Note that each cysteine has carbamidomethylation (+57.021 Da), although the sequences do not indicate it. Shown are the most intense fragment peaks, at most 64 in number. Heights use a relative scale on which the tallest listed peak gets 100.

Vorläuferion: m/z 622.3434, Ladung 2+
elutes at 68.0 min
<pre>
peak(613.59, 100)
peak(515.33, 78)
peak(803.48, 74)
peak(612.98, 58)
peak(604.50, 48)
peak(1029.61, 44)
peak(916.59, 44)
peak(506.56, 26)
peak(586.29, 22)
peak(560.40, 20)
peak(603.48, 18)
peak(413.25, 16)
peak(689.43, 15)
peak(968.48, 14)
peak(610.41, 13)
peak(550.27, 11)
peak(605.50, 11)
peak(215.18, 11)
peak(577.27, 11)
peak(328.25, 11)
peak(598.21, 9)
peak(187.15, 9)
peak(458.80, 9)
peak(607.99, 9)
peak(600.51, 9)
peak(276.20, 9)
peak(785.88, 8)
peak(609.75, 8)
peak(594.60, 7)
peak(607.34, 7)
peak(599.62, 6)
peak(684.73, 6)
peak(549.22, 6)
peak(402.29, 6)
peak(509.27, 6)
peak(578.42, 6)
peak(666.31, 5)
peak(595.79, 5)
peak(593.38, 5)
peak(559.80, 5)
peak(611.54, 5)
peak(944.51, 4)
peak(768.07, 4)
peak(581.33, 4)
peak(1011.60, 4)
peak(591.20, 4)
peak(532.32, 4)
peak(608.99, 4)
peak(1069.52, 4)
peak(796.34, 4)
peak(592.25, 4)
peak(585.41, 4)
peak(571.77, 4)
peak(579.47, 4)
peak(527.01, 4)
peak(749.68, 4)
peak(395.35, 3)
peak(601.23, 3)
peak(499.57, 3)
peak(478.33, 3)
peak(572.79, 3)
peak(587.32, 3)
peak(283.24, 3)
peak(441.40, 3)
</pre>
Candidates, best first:
* TILLNEFHTR - secure, 99%
Molecular formula: C56H90N16O16
Calculated mass: 1242.6721 Da
Mass error: +0.1 ppm
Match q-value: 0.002
Protein: Nucleolar pre-ribosomal-associated protein 1 (URB1, P34241)
Precursor neutral mass: 1242.672 Da
Order not fixed by the main ion series: T1-I2
Peak labels:
ion	m/z
a2	187.15
b2	215.18
y2	276.20
b3	328.25
y3-H2O	395.35
y6++	402.29
y3	413.25
b4	441.40
y7++	458.80
y8-H2O++	506.56
y8++	515.33
y4	560.40
parent-H2O++	613.59
y5	689.43
y6	803.48
y7	916.59
b8	968.48
y8-H2O	1011.60
y8	1029.61
b9	1069.52

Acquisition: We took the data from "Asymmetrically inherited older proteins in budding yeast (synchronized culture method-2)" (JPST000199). The analysed material came from Saccharomyces cerevisiae. Sample details: run type: fraction series; material: mother cells; time: one synchronized cell cycle from virgin G1 cells; fraction: 15. Protein cleavage by trypsin. The instrument in this experiment was LTQ Orbitrap. Fragment masses are of low resolution, good to about 0.5 m/z.